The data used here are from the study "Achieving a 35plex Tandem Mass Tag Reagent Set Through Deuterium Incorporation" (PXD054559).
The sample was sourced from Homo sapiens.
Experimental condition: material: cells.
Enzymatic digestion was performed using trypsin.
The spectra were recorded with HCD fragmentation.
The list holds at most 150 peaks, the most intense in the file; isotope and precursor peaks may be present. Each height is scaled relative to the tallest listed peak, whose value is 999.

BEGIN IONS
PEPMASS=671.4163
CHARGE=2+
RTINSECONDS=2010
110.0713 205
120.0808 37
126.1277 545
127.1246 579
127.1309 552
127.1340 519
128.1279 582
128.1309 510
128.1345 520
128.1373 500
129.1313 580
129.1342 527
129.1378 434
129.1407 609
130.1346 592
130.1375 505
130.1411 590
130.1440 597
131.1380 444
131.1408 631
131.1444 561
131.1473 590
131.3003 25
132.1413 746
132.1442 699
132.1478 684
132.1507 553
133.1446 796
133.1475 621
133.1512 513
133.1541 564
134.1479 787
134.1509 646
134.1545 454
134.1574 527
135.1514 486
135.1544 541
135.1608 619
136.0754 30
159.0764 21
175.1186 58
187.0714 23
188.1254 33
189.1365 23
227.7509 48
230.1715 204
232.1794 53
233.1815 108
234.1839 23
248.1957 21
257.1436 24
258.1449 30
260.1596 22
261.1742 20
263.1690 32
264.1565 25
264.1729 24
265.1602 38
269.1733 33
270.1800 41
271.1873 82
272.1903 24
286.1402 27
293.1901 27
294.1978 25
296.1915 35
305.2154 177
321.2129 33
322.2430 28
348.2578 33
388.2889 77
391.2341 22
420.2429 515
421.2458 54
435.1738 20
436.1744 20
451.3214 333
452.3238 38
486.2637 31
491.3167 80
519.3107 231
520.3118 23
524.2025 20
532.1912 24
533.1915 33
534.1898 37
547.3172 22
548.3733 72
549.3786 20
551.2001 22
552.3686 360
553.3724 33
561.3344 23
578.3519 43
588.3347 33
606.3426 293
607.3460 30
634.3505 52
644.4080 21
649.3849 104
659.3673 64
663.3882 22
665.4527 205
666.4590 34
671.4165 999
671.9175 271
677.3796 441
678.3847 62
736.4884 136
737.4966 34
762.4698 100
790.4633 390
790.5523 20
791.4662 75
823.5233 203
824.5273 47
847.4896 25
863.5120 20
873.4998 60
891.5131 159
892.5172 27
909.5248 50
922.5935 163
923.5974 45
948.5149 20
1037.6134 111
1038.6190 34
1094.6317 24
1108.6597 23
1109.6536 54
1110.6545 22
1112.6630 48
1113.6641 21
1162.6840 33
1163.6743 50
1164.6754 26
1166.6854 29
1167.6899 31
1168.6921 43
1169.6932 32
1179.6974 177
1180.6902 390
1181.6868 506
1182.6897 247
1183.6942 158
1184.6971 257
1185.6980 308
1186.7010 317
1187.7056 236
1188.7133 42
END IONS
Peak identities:
451.3214: y1 +K[TMTpro]
552.3686: y2 +T
665.4527: y3 +L
736.4884: y4 +A
823.5233: y5 +S
922.5935: y6 +V
420.2429: b1 +[TMTpro]-D
519.3107: b2 +V
606.3426: b3 +S
677.3796: b4 +A
790.4633: b5 +L
891.5131: b6 +T
588.3347: b3-H2O
659.3673: b4-H2O
873.4998: b6-H2O
491.3167: a2
578.3519: a3
649.3849: a4
762.4698: a5
863.5120: a6
671.4165: precursor²⁺
159.0764: int SA
258.1449: int VSA
305.2154: cleaved tag
126.1277: tag reporter
127.1246: tag reporter
127.1309: tag reporter
127.1340: tag reporter
128.1279: tag reporter
128.1309: tag reporter
128.1345: tag reporter
128.1373: tag reporter
129.1313: tag reporter
129.1342: tag reporter
129.1378: tag reporter
129.1407: tag reporter
130.1346: tag reporter
130.1375: tag reporter
130.1411: tag reporter
130.1440: tag reporter
131.1380: tag reporter
131.1408: tag reporter
131.1444: tag reporter
131.1473: tag reporter
132.1413: tag reporter
132.1442: tag reporter
132.1478: tag reporter
132.1507: tag reporter
133.1446: tag reporter
133.1475: tag reporter
133.1512: tag reporter
133.1541: tag reporter
134.1479: tag reporter
134.1509: tag reporter
134.1545: tag reporter
134.1574: tag reporter
135.1514: tag reporter
135.1544: tag reporter
135.1608: tag reporter
421.2458: b1 isotope
452.3238: y1 isotope
520.3118: b2 isotope
553.3724: y2 isotope
607.3460: b3 isotope
666.4590: y3 isotope
671.9175: precursor²⁺ isotope
678.3847: b4 isotope
737.4966: y4 isotope
791.4662: b5 isotope
824.5273: y5 isotope
892.5172: b6 isotope
923.5974: y6 isotope
Leading candidate: [TMTpro]-DVSALTK[TMTpro], 0.99
Modifications: a TMTpro tag on the N-terminus and a TMTpro tag on K7
Elemental formula: C47[13C]14H106N10[15N]4O18
Error: +1.5 ppm
Intensity explained: 83%
Backbone bonds with an ion: 6 of 6
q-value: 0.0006
From protein: RNA-binding protein PNO1 (PNO1, Q9NRX1)
Order not shown by the fragments: none